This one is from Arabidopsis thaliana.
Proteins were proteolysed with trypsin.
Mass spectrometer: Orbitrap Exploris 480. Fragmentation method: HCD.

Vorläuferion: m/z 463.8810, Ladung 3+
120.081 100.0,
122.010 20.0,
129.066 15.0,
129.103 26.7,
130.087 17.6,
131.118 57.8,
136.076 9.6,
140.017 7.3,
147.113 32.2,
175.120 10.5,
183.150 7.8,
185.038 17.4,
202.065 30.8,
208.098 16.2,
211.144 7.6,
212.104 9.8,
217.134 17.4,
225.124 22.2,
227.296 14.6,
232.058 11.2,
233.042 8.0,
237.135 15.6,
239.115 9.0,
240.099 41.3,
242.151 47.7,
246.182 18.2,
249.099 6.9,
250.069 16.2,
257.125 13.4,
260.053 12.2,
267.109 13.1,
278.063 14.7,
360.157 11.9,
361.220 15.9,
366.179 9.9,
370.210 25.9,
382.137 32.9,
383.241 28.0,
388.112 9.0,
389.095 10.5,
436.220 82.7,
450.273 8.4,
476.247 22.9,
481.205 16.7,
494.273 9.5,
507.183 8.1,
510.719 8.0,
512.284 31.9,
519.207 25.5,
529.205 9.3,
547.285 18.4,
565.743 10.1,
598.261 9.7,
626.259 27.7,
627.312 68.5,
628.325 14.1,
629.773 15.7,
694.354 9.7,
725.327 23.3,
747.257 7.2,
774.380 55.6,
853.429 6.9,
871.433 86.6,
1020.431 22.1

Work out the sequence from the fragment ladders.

Precursor m/z 463.8810, charge 3+, neutral mass 1388.621 Da.

Start at 19.018 (water plus a proton) and follow the y series from the C-terminus:
y1 147.113: +128.095 = K
y2 246.182: +99.069 = V
y3 383.241: +137.059 = H
y4 512.284: +129.043 = E
y5 627.312: +115.028 = D
y6 774.380: +147.068 = F
y7 871.433: +97.053 = P
y8 1020.431: +148.998 = C(+45.99)
Remainder from the last y ion to MH+: 369.20 = a stretch of undetermined residues

b ions, from the N-terminus, starting at a proton (1.007):
b2 242.151: +241.144 = perhaps L/I + Q (order unknown)
b3 370.210: +128.059 = Q
b4 519.207: +148.997 = C(+45.99)

What the steps support is <gap 241.144>QC(+45.99)PFDEHVK; they leave the rest open.

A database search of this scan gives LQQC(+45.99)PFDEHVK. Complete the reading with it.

241.144 = LQ (calculated 241.143)
Peptide mass: 1388.622 Da (calculated).

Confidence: 0.99
Fragment annotation: 147.113 = y(1), 246.182 = y(2), 383.241 = y(3), 512.284 = y(4), 627.312 = y(5), 774.380 = y(6), 871.433 = y(7), 436.220 = y(7)++, 1020.431 = y(8), 510.719 = y(8)++, 242.151 = b(2), 370.210 = b(3), 519.207 = b(4), 129.103 = y(1)-H2O, 130.087 = y(1)-NH3, 494.273 = y(4)-H2O, 853.429 = y(7)-H2O, 565.743 = y(9)-H2O++, 629.773 = y(10)-H2O++, 225.124 = b(2)-NH3, 237.135 = int(HV), 239.115 = int(EH-CO), 249.099 = int(EH-H2O), 250.069 = int(QC(+45.99)-CO), 257.125 = int(QQ), 267.109 = int(EH), 278.063 = int(QC(+45.99)), 360.157 = int(PFD), 366.179 = int(EHV), 382.137 = int(DEH), 481.205 = int(DEHV), 529.205 = int(FDEH), 626.259 = int(PFDEH), 725.327 = int(PFDEHV), 120.081 = imm(F)